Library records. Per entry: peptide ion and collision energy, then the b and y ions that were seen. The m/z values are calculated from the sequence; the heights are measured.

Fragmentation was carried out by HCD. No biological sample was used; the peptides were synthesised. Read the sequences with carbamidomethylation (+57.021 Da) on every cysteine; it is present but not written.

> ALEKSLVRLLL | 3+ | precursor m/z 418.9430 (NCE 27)
132.102 8300 (y1)
185.128 5800 (b2)
245.186 1100 (y2)
314.171 700 (b3)
442.266 400 (b4)
449.279 7597 (b8^2)
471.329 4199 (y8^2)
505.821 8998 (b9^2)
514.371 6899 (y4)
529.298 900 (b5)
535.850 8998 (y9^2)
562.364 7900 (b10^2)
592.392 7797 (y10^2)
613.440 6401 (y5)
642.382 1700 (b6)
726.524 2300 (y6)
813.556 9999 (y7)
897.552 400 (b8)
941.651 1300 (y8)
1010.636 500 (b9)

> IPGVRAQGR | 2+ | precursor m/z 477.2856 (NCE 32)
175.119 2069 (y1)
211.144 517 (b2)
232.140 345 (y2)
294.172 345 (y5^2)
343.706 345 (y6^2)
360.199 172 (y3)
372.217 1207 (y7^2)
390.230 172 (b8^2)
420.744 9999 (y8^2)
431.236 1551 (y4)
523.335 517 (b5)
587.337 345 (y5)
722.431 345 (b7)
743.427 517 (y7)
779.452 1034 (b8)
840.480 517 (y8)

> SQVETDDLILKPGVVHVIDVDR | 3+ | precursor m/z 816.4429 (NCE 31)
175.119 1400 (y1)
216.098 9999 (b2)
290.146 100 (y2)
315.166 1899 (b3)
389.214 1800 (y3)
427.230 600 (y7^2)
444.209 400 (b4)
476.764 200 (y8^2)
504.241 500 (y4)
545.257 100 (b5)
554.809 200 (y10^2)
603.336 3100 (y11^2)
617.325 1300 (y5)
667.383 1700 (y12^2)
716.394 1200 (y6)
723.925 600 (y13^2)
775.310 100 (b7)
780.467 600 (y14^2)
837.009 600 (y15^2)
853.453 1500 (y7)
888.395 200 (b8)
894.523 400 (y16^2)
952.036 500 (y17^2)
952.521 1000 (y8)
1001.479 100 (b9)
1002.560 1000 (y18^2)
1051.589 200 (y9)
1067.081 1100 (y19^2)
1108.611 600 (y10)
1116.615 1300 (y20^2)
1205.664 8900 (y11)
1333.759 1300 (y12)
1446.843 1000 (y13)

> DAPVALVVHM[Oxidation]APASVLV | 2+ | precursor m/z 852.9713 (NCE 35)
118.086 400 (y1)
187.071 1200 (b2)
231.170 8798 (y2)
284.124 5698 (b3)
330.239 200 (y3)
383.193 4199 (b4)
451.758 100 (b9^2)
454.230 6201 (b5)
525.276 1999 (b10^2)
560.795 1600 (b11^2)
567.314 4899 (b6)
585.361 1600 (y6)
609.321 1100 (b12^2)
644.840 800 (b13^2)
656.398 400 (y7)
666.382 3501 (b7)
688.356 500 (b14^2)
765.451 1700 (b8)
803.433 200 (y8)
902.509 2300 (b9)
940.492 600 (y9)
1039.560 400 (y10)
1049.545 3100 (b10)
1120.582 9999 (b11)
1138.629 500 (y11)
1251.713 200 (y12)
1288.672 1100 (b13)
1322.750 200 (y13)
1375.704 800 (b14)

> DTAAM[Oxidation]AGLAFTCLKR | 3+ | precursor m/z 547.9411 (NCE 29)
175.119 4399 (y1)
217.082 6899 (b2)
288.119 3100 (b3)
288.668 400 (y4^2)
303.214 1000 (y2)
339.192 1000 (y5^2)
359.156 2099 (b4)
412.726 1600 (y6^2)
416.298 800 (y3)
448.245 3000 (y7^2)
504.787 1200 (y8^2)
506.192 600 (b5)
533.297 6699 (y9^2)
568.816 9799 (y10^2)
576.329 1999 (y4)
577.229 200 (b6)
634.250 200 (b7)
642.334 9999 (y11^2)
677.376 4299 (y5)
677.852 9301 (y12^2)
713.371 9398 (y13^2)
824.445 4699 (y6)
895.482 5297 (y7)
1008.566 1300 (y8)
1065.587 2099 (y9)
1136.625 1800 (y10)

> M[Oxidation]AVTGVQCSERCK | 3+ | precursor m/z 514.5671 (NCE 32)
147.113 700 (y1)
219.080 2300 (b2)
232.126 300 (y3^2)
307.143 400 (y2)
318.148 1899 (b3)
340.163 200 (y5^2)
419.196 300 (b4)
420.179 600 (y6^2)
463.245 900 (y3)
484.208 1400 (y7^2)
533.742 1300 (y8^2)
562.253 4599 (y9^2)
575.286 300 (b6)
592.287 500 (y4)
612.777 9999 (y10^2)
618.279 200 (b11^2)
662.311 4299 (y11^2)
679.319 1700 (y5)
697.829 1700 (y12^2)
839.350 2900 (y6)
967.408 1899 (y7)
1066.477 200 (y8)
1123.498 500 (y9)
1224.546 200 (y10)

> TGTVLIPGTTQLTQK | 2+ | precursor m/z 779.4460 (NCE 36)
147.113 200 (y1)
159.076 600 (b2)
260.124 1999 (b3)
275.171 300 (y2)
359.193 1899 (b4)
376.219 900 (y3)
472.277 1999 (b5)
487.269 500 (y9^2)
489.303 1100 (y4)
585.361 200 (b6)
617.362 400 (y5)
718.409 500 (y6)
819.457 400 (y7)
876.479 700 (y8)
973.531 9999 (y9)
1086.615 900 (y10)
1199.699 400 (y11)
1298.768 200 (y12)

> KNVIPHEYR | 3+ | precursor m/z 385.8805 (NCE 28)
175.119 1487 (y1)
243.145 270 (b2)
302.646 1756 (y4^2)
338.182 1892 (y2)
342.214 946 (b3)
345.208 676 (b6^2)
351.172 9189 (y5^2)
407.714 1892 (y6^2)
409.730 135 (b7^2)
455.298 1487 (b4)
457.248 540 (y7^2)
467.225 4865 (y3)
514.270 2568 (y8^2)
552.350 810 (b5)
604.284 2297 (y4)
701.337 9999 (y5)
814.421 1216 (y6)

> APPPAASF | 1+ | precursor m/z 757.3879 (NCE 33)
169.097 2900 (b2)
266.150 1999 (b3)
363.203 1000 (b4)
434.240 1000 (b5)
492.245 1500 (y5)
505.277 1100 (b6)
589.298 9999 (y6)
592.309 200 (b7)
686.351 3501 (y7)

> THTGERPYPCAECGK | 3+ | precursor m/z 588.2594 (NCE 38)
147.113 1800 (y1)
204.134 3401 (y2)
239.114 9999 (b2)
340.162 700 (b3)
341.667 100 (b6^2)
364.165 4599 (y3)
411.168 400 (y7^2)
471.725 400 (b8^2)
493.208 900 (y4)
520.251 100 (b9^2)
564.245 1100 (y5)
600.267 400 (b10^2)
619.276 400 (y10^2)
635.785 200 (b11^2)
682.327 100 (b6)
683.798 100 (y11^2)
700.307 200 (b12^2)
712.308 1999 (y12^2)
724.275 600 (y6)
762.832 3798 (y13^2)
821.328 2400 (y7)
942.443 200 (b8)
984.391 100 (y8)
1081.444 500 (y9)

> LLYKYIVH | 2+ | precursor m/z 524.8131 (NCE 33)
156.077 9999 (y1)
227.175 2700 (b2)
255.145 3401 (y2)
266.150 300 (y4^2)
368.229 1300 (y3)
390.239 400 (b3)
411.729 2400 (y6^2)
468.271 1899 (y7^2)
531.293 4899 (y4)
659.388 3401 (y5)
681.397 1300 (b5)
794.481 900 (b6)
822.451 5200 (y6)
893.549 800 (b7)
935.535 1000 (y7)